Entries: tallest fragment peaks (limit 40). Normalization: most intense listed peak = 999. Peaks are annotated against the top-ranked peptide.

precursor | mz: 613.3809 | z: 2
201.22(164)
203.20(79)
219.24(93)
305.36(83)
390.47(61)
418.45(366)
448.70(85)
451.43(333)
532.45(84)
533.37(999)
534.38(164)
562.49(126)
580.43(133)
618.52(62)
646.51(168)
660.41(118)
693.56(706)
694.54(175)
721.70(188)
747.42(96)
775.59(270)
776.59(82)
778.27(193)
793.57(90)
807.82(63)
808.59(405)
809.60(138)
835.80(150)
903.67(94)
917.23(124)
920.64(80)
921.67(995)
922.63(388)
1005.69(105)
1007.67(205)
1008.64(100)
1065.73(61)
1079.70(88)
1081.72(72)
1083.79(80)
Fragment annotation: 390.47 (a1), 418.45 (b1), 532.45 (y4), 807.82 (b4), 808.59 (y6), 809.60 (y6 M+1), 920.64 (b5)
Interpretation: [iTRAQ8plex]-IYIILMR
Probability: 30%
Other possibilities: [iTRAQ8plex]-LLYLPFR, 25%; something unlisted, 45%

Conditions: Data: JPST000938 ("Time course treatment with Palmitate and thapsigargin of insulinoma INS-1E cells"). Sample organism: Rattus rattus. Sample conditions: material: INS-1E insulinoma cells; strain: INS-1E. Digested with trypsin. Fragmentation by CID; spectra measured on LTQ Orbitrap Velos. Expect fragment mass errors of up to 0.5 m/z.